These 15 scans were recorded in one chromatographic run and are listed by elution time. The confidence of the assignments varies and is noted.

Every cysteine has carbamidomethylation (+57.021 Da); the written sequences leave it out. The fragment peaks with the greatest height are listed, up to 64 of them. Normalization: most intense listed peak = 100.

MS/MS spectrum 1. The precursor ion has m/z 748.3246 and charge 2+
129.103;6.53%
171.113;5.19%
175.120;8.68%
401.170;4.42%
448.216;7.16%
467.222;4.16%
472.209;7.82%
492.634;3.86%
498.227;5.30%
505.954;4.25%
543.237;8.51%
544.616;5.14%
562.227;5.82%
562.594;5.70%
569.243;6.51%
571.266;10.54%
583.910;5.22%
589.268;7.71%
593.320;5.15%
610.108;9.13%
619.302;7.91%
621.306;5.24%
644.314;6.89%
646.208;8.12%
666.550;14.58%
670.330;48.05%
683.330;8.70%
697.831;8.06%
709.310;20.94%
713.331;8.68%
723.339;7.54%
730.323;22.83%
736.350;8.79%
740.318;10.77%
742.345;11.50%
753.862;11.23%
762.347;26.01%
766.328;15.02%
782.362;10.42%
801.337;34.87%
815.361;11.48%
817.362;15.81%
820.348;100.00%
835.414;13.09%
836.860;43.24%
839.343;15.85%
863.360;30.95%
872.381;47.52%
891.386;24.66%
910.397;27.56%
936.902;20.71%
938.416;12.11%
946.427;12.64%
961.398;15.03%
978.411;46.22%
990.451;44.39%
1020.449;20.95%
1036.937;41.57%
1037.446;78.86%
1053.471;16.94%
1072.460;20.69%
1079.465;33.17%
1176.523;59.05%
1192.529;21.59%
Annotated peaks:
y1+: 175.12
y5+: 619.30
y6+: 766.33
y7-H2O+: 863.36
y8-NH3+: 961.40
y8+: 978.41
Candidate: DPAAYPDM(+15.99)ESDIR
P(correct): 40%

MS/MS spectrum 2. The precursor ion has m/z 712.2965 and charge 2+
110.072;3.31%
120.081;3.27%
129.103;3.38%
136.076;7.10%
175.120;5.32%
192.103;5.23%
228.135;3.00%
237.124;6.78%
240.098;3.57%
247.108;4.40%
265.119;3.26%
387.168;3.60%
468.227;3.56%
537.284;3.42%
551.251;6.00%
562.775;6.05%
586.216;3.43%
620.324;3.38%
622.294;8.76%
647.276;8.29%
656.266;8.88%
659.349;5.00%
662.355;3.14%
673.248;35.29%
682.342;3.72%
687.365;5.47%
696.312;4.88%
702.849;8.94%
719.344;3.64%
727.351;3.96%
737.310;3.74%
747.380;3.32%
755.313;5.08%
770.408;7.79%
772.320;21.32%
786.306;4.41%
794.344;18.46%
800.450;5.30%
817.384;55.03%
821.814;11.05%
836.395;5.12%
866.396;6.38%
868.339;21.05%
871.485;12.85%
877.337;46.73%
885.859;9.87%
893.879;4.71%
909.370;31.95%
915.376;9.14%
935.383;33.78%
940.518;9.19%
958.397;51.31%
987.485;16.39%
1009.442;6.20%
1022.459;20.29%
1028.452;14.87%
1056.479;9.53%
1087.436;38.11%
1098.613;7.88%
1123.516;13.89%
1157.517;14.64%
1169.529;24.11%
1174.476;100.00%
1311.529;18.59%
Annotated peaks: nothing assigned
Candidate: unknown

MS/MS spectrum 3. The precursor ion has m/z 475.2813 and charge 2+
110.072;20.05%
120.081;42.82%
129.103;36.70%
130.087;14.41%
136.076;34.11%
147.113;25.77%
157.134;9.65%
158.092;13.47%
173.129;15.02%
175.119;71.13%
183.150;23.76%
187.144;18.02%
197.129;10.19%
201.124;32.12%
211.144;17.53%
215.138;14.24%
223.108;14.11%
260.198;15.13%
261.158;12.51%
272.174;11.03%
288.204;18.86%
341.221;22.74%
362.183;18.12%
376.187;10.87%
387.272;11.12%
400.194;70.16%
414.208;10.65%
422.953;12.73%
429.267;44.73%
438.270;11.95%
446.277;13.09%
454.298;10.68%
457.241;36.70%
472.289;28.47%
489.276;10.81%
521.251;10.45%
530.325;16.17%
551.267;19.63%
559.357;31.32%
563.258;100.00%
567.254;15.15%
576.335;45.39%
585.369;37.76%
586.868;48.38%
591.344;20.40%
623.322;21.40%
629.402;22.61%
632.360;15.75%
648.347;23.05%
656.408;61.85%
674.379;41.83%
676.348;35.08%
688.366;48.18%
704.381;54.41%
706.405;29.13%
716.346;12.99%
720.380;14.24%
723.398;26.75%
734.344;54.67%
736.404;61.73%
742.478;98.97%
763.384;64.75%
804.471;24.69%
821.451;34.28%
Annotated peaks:
immonium F: 120.08
y1-H2O+: 129.10
y1-NH3+: 130.09
y1+: 147.11
y2+: 260.20
y3+: 446.28
y5+: 674.38
y6+: 821.45
Candidate: KFVEWLK
P(correct): 80%

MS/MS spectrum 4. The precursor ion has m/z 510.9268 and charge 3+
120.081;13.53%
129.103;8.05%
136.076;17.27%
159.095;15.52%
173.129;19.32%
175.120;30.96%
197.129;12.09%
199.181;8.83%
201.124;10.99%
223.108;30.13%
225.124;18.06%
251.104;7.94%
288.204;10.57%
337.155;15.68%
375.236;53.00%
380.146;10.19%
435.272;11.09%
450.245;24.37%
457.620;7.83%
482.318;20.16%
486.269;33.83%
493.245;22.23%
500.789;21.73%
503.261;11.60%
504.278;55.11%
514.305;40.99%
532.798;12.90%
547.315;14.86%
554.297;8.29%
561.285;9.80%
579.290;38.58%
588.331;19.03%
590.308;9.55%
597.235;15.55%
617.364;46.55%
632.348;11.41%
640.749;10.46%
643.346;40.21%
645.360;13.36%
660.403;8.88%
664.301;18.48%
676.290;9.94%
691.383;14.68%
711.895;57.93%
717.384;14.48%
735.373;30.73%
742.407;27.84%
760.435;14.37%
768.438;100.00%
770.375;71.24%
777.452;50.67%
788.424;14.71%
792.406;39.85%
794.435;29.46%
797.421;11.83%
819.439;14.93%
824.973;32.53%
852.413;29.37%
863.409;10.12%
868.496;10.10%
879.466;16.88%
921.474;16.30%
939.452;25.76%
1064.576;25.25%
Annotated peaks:
immonium F: 120.08
y1+: 175.12
y4+: 450.25
y5-H2O+: 561.29
y5+: 579.29
y7+: 735.37
Candidate: TDHDLTIGVEFGAR
P(correct): 55%

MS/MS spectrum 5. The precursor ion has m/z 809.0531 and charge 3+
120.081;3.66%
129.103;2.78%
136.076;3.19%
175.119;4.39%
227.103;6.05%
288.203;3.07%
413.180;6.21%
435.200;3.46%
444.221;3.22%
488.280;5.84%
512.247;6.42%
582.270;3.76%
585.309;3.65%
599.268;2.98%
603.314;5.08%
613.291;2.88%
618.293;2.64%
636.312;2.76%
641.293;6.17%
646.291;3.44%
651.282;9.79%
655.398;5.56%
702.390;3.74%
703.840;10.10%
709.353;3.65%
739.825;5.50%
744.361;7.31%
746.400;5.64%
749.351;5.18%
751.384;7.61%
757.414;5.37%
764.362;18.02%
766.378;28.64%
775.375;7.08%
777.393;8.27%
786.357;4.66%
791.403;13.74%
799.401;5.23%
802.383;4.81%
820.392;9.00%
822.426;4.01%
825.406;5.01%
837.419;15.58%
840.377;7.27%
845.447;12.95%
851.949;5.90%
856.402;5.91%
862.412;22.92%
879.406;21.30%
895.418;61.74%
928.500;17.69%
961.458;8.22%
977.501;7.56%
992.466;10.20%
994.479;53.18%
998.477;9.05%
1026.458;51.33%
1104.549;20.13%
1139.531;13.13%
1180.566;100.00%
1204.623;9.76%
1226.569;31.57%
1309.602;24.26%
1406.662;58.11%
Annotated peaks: nothing assigned
Candidate: unidentified
Several fragments fit a peptide of similar m/z: IVPEWVEYDAEIR, 2+, precursor 809.91. Ions: y1+ 175.12, y2+ 288.20, y4+ 488.28, y6+ 766.38, y7+ 895.42, y8+ 994.48, y9+ 1180.57, y10+ 1309.60, y11+ 1406.66

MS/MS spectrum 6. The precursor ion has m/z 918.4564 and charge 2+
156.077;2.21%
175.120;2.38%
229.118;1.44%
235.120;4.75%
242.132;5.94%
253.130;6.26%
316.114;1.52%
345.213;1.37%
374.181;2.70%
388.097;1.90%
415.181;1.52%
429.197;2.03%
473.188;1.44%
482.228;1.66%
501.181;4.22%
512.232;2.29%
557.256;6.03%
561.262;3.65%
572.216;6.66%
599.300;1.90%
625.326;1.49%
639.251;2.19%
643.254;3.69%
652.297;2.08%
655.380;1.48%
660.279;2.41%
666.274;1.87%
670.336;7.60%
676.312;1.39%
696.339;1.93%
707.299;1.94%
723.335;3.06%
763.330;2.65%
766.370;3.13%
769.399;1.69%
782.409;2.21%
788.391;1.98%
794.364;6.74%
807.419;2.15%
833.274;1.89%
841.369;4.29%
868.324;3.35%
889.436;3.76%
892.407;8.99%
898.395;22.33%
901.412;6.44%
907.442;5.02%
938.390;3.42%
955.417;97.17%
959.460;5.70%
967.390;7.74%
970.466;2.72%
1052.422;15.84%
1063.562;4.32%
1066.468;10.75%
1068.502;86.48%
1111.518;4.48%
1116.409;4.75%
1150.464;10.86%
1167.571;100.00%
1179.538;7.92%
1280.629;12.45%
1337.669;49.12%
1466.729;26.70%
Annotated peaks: nothing assigned
Candidate: unknown

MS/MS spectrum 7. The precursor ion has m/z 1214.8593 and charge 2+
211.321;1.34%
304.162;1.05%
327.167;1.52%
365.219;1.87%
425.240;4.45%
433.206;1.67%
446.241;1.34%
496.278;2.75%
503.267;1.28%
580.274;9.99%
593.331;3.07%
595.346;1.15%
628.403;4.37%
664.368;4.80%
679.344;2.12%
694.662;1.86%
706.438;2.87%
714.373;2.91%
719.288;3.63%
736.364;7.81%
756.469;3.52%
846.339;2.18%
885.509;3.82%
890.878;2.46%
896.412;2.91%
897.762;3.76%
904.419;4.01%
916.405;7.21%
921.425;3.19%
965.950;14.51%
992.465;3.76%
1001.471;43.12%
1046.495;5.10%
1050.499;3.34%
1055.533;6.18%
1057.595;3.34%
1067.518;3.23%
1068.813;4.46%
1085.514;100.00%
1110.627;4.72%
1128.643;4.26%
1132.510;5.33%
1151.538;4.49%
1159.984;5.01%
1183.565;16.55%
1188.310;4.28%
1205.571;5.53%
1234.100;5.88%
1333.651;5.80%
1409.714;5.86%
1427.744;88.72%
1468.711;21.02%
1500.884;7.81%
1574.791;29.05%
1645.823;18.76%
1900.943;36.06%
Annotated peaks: nothing assigned
Candidate: no peptide assigned

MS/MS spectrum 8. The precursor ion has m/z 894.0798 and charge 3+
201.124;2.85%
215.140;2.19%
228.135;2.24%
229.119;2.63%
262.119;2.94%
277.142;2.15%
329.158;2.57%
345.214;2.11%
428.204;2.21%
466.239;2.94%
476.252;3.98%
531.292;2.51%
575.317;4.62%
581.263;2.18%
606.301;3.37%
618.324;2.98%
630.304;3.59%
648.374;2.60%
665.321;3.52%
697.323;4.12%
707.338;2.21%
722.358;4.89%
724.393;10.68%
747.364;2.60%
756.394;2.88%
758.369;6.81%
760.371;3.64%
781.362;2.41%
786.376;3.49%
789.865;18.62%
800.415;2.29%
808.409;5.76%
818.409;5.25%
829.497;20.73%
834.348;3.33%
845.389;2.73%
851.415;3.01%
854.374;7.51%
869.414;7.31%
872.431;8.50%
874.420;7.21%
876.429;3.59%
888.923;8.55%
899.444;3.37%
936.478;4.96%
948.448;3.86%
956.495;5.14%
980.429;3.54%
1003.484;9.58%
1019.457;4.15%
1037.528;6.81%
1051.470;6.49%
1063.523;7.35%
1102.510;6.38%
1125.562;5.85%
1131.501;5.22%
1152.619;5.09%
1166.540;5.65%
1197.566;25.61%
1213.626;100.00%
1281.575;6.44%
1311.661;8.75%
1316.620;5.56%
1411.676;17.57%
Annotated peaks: nothing assigned
Candidate: no reliable match

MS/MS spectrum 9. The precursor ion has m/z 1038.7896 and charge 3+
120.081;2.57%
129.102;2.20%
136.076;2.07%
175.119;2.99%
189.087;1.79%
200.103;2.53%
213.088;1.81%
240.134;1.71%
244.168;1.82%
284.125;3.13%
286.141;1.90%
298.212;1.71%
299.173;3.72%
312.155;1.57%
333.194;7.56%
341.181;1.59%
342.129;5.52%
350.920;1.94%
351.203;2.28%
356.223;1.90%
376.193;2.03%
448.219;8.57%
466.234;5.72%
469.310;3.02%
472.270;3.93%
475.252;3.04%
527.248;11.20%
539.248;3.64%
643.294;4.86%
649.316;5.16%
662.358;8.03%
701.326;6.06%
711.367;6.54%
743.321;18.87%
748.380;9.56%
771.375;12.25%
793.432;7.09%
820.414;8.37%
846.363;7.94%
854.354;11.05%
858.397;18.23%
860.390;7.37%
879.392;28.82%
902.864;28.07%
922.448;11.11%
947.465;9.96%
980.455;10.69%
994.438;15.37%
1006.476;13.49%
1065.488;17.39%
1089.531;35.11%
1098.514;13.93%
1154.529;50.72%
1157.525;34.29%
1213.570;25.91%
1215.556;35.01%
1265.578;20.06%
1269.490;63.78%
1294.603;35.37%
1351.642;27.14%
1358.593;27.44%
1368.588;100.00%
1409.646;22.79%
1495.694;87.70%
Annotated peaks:
immonium F: 120.08
y1-H2O+: 129.10
a2+: 189.09
a3+: 286.14
y2+: 333.19
y3+: 448.22
b5-H2O+: 539.25
y5+: 662.36
b7+: 743.32
y7+: 879.39
y8+: 994.44
y10+: 1269.49
Candidate: SEPDKADPFSFEGPEIVDCDGCTIDWK
P(correct): 85%
Theoretical neutral mass: 3113.3270 Da
From protein: Nucleosome assembly protein 1-like 4 (NAP1L4, Q99733)
Order taken from the database: S1-D7, P8-V17, D18-C19, G21-C22, T23-I24, W26-K27

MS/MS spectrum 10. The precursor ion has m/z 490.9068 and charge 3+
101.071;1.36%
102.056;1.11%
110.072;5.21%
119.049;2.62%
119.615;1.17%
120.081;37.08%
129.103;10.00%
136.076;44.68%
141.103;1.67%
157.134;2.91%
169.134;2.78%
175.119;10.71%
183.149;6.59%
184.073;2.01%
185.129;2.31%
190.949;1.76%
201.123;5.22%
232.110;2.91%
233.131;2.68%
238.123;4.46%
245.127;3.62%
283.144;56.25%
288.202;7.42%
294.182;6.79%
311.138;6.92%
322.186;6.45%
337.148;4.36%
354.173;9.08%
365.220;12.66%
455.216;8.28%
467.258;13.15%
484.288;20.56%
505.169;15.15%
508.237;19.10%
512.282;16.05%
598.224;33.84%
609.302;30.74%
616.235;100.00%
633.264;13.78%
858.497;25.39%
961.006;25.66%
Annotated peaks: nothing assigned
Candidate: no peptide assigned

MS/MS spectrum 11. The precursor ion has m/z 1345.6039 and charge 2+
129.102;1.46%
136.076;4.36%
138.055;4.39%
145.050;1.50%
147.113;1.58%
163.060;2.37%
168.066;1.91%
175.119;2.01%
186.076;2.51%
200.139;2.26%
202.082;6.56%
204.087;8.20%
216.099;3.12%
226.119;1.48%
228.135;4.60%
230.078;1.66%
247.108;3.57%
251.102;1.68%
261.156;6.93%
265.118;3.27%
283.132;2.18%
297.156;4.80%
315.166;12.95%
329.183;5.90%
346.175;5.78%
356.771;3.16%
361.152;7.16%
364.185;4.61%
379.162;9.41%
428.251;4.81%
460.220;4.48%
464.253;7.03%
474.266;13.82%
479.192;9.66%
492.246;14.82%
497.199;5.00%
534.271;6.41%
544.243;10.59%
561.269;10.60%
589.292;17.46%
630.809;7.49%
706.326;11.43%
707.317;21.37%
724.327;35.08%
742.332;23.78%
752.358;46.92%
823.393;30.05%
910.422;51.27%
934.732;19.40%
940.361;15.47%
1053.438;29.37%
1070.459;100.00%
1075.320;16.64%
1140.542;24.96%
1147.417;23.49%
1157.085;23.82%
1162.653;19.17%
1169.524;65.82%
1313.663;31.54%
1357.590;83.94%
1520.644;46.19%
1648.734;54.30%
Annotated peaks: nothing assigned
Candidate: none found

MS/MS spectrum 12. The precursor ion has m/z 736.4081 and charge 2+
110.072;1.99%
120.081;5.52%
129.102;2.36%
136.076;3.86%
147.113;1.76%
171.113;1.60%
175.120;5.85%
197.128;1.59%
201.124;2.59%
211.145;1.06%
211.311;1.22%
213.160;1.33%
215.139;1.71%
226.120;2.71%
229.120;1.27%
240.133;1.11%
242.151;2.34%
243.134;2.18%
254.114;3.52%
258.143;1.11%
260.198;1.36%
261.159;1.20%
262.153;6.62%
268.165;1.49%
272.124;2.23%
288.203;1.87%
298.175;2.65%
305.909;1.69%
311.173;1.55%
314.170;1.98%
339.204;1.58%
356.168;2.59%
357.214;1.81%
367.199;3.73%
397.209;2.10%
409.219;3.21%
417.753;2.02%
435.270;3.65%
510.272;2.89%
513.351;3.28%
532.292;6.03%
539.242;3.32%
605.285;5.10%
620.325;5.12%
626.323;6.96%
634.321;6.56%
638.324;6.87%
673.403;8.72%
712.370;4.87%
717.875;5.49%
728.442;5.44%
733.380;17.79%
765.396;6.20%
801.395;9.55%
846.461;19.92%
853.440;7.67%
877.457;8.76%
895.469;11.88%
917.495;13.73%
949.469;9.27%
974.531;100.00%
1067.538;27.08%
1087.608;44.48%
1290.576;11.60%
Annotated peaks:
internal LG: 171.11
y1+: 175.12
internal SL: 201.12
internal LV: 213.16
internal VAS-H2O: 240.13
internal LGA: 242.15
b3-H2O+: 254.11
internal VAS: 258.14
y2+: 262.15
b3+: 272.12
internal PSL: 298.18
internal VASV: 357.21
y7++: 367.20
y6+: 634.32
y7+: 733.38
y8+: 846.46
y9+: 917.50
y10+: 974.53
y11+: 1087.61
Candidate: SPSLLGALVASVDSR
P(correct): 95%
Theoretical neutral mass: 1470.8042 Da
From protein: [histone H3]-lysine(4) N-trimethyltransferase (BN1205_067840, B9Q843)
Order taken from the database: S1-S3, A10-D13

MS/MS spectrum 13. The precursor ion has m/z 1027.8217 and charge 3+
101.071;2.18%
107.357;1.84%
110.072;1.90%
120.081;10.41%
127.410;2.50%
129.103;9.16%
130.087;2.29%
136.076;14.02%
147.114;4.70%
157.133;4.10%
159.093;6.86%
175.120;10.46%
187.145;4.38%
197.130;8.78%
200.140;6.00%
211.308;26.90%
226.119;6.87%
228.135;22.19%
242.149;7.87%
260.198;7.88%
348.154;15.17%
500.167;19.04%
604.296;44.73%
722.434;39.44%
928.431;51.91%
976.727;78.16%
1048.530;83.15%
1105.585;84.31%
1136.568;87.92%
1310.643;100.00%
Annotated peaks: nothing assigned
Candidate: unknown

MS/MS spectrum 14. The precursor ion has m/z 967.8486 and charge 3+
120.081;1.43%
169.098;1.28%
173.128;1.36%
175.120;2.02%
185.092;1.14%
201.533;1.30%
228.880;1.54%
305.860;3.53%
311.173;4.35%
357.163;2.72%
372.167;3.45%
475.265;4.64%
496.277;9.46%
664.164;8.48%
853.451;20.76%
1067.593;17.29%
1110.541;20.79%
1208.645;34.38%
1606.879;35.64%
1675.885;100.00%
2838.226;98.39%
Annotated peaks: nothing assigned
Candidate: unassigned

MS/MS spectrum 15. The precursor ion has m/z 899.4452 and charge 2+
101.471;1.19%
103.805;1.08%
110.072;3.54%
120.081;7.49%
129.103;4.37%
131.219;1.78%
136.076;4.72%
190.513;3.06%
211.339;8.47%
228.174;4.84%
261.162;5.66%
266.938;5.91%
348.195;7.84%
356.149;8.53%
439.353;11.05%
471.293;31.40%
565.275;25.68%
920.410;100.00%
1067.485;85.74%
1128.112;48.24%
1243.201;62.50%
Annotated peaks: nothing assigned
Candidate: no reliable match

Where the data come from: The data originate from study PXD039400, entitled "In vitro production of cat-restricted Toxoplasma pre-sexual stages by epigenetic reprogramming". The study covers Homo sapiens and Toxoplasma gondii RH. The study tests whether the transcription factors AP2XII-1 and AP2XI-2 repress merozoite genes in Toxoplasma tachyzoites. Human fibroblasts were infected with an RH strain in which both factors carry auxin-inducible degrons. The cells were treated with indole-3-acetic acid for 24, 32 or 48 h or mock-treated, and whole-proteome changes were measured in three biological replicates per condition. Sample conditions: strain: RH AP2XII-1 mAID / AP2XI-2 mAID; material: infected human foreskin fibroblast cells; genotype: AP2XII-1 and AP2XI-2 conditional double knockdown (auxin-inducible degron); treatment: indole-3-acetic acid (AP2 depletion); time: 48 h; medium: DMEM with 10% fetal bovine serum. Protease for the digest: trypsin. The data come from Q Exactive HF.